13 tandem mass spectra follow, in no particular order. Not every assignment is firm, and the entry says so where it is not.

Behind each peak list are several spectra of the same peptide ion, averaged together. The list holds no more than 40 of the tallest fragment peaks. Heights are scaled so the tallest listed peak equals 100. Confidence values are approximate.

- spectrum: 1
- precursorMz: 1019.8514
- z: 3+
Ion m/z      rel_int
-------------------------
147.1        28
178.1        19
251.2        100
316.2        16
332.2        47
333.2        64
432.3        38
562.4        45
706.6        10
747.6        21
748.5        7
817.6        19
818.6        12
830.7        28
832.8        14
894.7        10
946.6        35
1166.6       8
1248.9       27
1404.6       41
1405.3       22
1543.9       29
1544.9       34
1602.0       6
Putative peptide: HIVLVGSMGGTNPNHPLNSMGN[Deamidated]GNILVWK
Estimated confidence: uncertain
Other candidates: HIVLVGSMGGTNPNHPLNSMGNGN[Deamidated]ILVWK [outside chance]; HIVLVGSMGGTNPNHPLN[Deamidated]SMGNGNILVWK [outside chance]
The peaks do not settle the modification site.
Fragment annotation, taking the likeliest candidate:
y1 147.1
b2 251.2
y2-NH3 316.2
b3-H2O 332.2
y2 333.2
y3 432.3
b5 562.4
b7 706.6
b9 894.7
y17++ 946.6
b12 1166.6
y24++ 1248.9
y27++ 1404.6
y14 1543.9
y14 iso1 1544.9

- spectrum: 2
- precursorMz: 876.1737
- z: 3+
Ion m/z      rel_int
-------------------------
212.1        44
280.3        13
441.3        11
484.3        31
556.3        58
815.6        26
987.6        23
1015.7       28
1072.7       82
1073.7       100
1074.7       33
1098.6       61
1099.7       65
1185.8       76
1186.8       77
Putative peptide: GFIHTITSQ[Deamidated]IQTIIGISLIEILSK
Estimated confidence: uncertain
Other candidates: GFIHTITSQIQ[Deamidated]TIIGISLIEILSK [uncertain]
The peaks do not settle the modification site.
Fragment annotation, taking the likeliest candidate:
b5 556.3
y7 815.6
y9 1015.7
y10 1072.7
b10 1099.7
y11 1185.8

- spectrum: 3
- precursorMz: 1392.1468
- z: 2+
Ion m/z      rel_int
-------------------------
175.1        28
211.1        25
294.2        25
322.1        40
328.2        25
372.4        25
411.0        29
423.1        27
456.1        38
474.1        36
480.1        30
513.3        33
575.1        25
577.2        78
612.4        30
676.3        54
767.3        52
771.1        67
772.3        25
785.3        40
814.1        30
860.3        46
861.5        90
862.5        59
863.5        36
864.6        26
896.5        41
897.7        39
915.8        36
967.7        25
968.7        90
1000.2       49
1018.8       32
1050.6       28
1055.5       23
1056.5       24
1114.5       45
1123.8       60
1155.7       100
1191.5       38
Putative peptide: GTEDAPITPFTGDM[Oxidation]SQSGDAIVAALM[Oxidation]R
Estimated confidence: probable
Cleavages seen: 9 of 26
Order taken from the database: G1-D4, P6-I7, P9-D19, A20-I21, A23-L25
Fragment annotation:
y1 175.1
y2 322.1
b5-H2O 456.1
b5 474.1
y5 577.2
y6 676.3
b8-H2O 767.3
b8 785.3
y8 860.3
y19++ 1000.2
y20++ 1050.6
y22++ 1155.7
y23++ 1191.5

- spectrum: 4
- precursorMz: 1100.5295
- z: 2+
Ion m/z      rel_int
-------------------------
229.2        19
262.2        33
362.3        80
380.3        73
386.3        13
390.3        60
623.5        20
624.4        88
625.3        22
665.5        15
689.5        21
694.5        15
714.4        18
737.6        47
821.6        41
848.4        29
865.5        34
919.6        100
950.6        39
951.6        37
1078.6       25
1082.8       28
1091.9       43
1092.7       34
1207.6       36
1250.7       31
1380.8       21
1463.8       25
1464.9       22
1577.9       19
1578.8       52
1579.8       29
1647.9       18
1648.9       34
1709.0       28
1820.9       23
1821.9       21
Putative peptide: HELLEAQEQEQQLAYQDK
Estimated confidence: secure
Cleavages seen: 12 of 17
Order taken from the database: H1-L3, L4-E5, A6-Q7, D17-K18
Fragment annotation:
y2 262.2
b3-H2O 362.3
b3 380.3
y3 390.3
y5 624.4
y5 iso1 625.3
a6 665.5
y6 737.6
b7 821.6
y7-NH3 848.4
y7 865.5
b8 950.6
b9 1078.6
precursor-H2O++ 1091.9
b10 1207.6
y10 1250.7
b12 1463.8
b12 iso1 1464.9
y13 1578.8
y13 iso1 1579.8
b14 1647.9
y15 1820.9
y15 iso1 1821.9

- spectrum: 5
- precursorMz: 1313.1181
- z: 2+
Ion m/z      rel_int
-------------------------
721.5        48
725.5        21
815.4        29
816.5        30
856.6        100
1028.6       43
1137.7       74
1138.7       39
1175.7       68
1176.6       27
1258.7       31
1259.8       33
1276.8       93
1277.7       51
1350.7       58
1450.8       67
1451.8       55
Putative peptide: KGTNTSPENFVTPDFPATWGAMEK
Estimated confidence: uncertain
Fragment annotation:
y6 721.5
b8 815.4
y10 1137.7
y10 iso1 1138.7
b11 1175.7
b11 iso1 1176.6
b12-H2O 1258.7
b12 1276.8
b12 iso1 1277.7
y13 1450.8
y13 iso1 1451.8

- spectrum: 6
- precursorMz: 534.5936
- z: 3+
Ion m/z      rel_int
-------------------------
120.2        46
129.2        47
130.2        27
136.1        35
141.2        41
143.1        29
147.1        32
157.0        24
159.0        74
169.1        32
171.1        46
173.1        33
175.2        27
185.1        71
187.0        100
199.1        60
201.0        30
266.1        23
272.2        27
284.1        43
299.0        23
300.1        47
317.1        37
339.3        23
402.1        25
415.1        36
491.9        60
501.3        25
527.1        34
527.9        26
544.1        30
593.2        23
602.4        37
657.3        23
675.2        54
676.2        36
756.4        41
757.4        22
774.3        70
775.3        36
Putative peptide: GELVGGSDIVMEMHK
Estimated confidence: secure
Cleavages seen: 9 of 14
Order taken from the database: G1-E2, G5-I9
Fragment annotation:
y1 147.1
a2 159.0
b2 187.0
y2-H2O 266.1
a3 272.2
y2 284.1
b3 300.1
y11+++ 402.1
y3 415.1
y4 544.1
y11-H2O++ 593.2
y11++ 602.4
y5-H2O 657.3
y5 675.2
y6 774.3
y6 iso1 775.3

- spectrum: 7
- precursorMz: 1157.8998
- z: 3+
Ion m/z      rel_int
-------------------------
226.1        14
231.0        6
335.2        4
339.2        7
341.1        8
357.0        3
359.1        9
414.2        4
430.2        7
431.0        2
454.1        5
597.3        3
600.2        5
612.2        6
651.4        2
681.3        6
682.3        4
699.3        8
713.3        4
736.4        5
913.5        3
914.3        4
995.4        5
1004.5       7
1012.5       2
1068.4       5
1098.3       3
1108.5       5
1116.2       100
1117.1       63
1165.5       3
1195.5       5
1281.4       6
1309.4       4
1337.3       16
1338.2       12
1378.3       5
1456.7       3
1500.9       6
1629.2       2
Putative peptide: ITEQAGVVLTLDPKPIQGDWN[Deamidated]GAGC[Carbamidomethyl]HTNYSTK
Estimated confidence: uncertain
Other candidates: ITEQAGVVLTLDPKPIQ[Deamidated]GDWNGAGC[Carbamidomethyl]HTNYSTK [outside chance]
The peaks do not settle the modification site.
Organism: Zea mays
Fragment annotation, taking the likeliest candidate:
y2-NH3 231.0
y3 335.2
y6++ 357.0
b4-H2O 454.1
b6 600.2
y5 612.2
b7-H2O 681.3
b7 699.3
y6 713.3
b10 1012.5
y19++ 1068.4
b11-NH3 1108.5
y20++ 1116.2
y11 1195.5
y24++ 1337.3
y28++ 1500.9
y30++ 1629.2

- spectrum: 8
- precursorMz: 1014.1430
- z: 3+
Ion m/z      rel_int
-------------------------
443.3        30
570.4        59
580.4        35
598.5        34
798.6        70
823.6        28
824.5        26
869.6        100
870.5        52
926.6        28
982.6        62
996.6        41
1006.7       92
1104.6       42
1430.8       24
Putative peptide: FEGHVGPVTAMSFSEN[Deamidated]GYFLATAAHDGVK
Estimated confidence: uncertain
Fragment annotation:
a4 443.3
b5 570.4
y8 798.6
b8 823.6
y9 869.6
y9 iso1 870.5
b27-H2O+++ 926.6
y10 982.6

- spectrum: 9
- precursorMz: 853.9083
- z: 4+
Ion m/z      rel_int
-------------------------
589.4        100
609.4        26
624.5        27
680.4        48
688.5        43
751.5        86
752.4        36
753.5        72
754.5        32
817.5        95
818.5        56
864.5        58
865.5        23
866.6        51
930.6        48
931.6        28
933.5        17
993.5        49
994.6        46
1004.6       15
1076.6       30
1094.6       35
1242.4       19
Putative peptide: HNDELAALETWDN[Deamidated]GKPYEQAAQIEVPM[Oxidation]VAR
Estimated confidence: favoured
Other candidates: HNDELAALETWDNGKPYEQ[Deamidated]AAQIEVPM[Oxidation]VAR [outside chance]; HNDELAALETWDNGKPYEQAAQ[Deamidated]IEVPM[Oxidation]VAR [outside chance]
The peaks do not settle the modification site.
Fragment annotation, taking the likeliest candidate:
y5 589.4
b5 609.4
b6 680.4
y6 688.5
b7 751.5
b7 iso1 752.4
y7 817.5
y7 iso1 818.5
b8 864.5
b8 iso1 865.5
y8 930.6
y8 iso1 931.6
b9 993.5
b10-H2O 1076.6
b10 1094.6
b22++ 1242.4

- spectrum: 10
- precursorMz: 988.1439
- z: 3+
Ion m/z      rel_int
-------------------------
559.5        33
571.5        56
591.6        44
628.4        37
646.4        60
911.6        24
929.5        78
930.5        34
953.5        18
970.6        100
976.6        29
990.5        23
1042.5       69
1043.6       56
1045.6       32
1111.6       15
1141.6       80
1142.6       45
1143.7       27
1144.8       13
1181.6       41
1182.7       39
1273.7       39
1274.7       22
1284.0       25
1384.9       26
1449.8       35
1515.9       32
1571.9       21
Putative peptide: KGTDDEPGEIVMIEGPIHSSNVM[Oxidation]LYSK
Estimated confidence: probable
Cleavages seen: 7 of 26
Order taken from the database: K1-E6, P7-E9, M12-G15, P16-I17, H18-L24, Y25-K27
Fragment annotation:
b11++ 571.5
y10++ 591.6
b6 646.4
y16++ 911.6
b9 929.5
b9 iso1 930.5
b10 1042.5
b10 iso1 1043.6
b11 1141.6
b11 iso1 1142.6
y10 1181.6
b24++ 1284.0
b15 1571.9

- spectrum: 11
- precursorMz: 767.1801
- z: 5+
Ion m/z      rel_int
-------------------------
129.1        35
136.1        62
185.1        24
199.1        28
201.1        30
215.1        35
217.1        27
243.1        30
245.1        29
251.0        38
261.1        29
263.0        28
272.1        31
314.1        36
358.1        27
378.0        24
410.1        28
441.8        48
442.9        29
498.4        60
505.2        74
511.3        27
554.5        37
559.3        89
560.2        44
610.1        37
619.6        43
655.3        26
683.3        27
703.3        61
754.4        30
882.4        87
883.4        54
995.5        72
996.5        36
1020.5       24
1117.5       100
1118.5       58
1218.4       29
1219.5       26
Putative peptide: IGHFVEAQ[Deamidated]ILEAVGVDYVDESEVLTPADDAHHINK
Estimated confidence: probable
Cleavages seen: 8 of 34
Order taken from the database: I1-E6, Q8-Y17, V18-L24, A27-H31, H32-I33, N34-K35
Fragment annotation:
y1-H2O 129.1
imm Y 136.1
y2-H2O 243.1
y2 261.1
b7++ 378.0
y4 511.3
y10++ 559.3
b12++ or a6 655.3
b6 683.3
b7 754.4
y18++ 995.5
y9 1020.5
y10 1117.5
y10 iso1 1118.5
y11 1218.4
y11 iso1 1219.5

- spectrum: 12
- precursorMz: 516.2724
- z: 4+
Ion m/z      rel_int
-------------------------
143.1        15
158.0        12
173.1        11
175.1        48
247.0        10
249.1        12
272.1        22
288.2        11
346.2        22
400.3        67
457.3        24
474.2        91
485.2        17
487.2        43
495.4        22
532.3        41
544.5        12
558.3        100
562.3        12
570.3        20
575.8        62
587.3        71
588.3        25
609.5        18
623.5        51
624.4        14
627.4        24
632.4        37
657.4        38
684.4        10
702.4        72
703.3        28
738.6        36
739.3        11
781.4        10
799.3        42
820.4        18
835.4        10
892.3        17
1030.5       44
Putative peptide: KLQDVNHGNGSLPDIEGIR
Estimated confidence: secure
Cleavages seen: 12 of 18
Order taken from the database: K1-D4, V5-H7, N9-G10
Fragment annotation:
y1-NH3 158.0
y3++ 173.1
y1 175.1
y2 288.2
y7++ 400.3
y4 474.2
b4 485.2
b10++ 532.3
y5-NH3 570.3
b11++ 575.8
y5 587.3
y5 iso1 588.3
b12-H2O++ 623.5
b12++ 632.4
y6-H2O 684.4
y6 702.4
y6 iso1 703.3
b14++ 738.6
y7-H2O 781.4
y7 799.3
b7 835.4
b8 892.3

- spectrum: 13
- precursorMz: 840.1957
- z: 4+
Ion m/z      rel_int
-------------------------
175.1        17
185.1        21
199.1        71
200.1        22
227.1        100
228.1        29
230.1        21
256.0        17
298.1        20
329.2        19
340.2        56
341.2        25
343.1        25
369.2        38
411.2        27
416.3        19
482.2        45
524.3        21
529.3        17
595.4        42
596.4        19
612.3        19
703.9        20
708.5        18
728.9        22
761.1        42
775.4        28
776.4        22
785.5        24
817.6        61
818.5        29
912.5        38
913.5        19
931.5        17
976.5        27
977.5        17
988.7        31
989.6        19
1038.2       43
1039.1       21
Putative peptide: ILLLAALSEGTTVVDN[Deamidated]LLNSEDVHYM[Oxidation]LGALR
Estimated confidence: uncertain
Other candidates: ILLLAALSEGTTVVDNLLN[Deamidated]SEDVHYM[Oxidation]LGALR [uncertain]
The peaks do not settle the modification site.
Fragment annotation, taking the likeliest candidate:
y1 175.1
a2 199.1
b2 227.1
b6++ 298.1
b3 340.2
y4 416.3
b5 524.3
y5 529.3
b6 595.4
b6 iso1 596.4
y12++ 703.9
b7 708.5
y13++ 761.1
y14++ 817.6
y16++ 931.5
y8 976.5
y8 iso1 977.5
y17++ 988.7
y18++ 1038.2

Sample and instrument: Source species: Zea mays. Peptides were fragmented with HCD. MS2 resolution: low (0.5 m/z tolerance).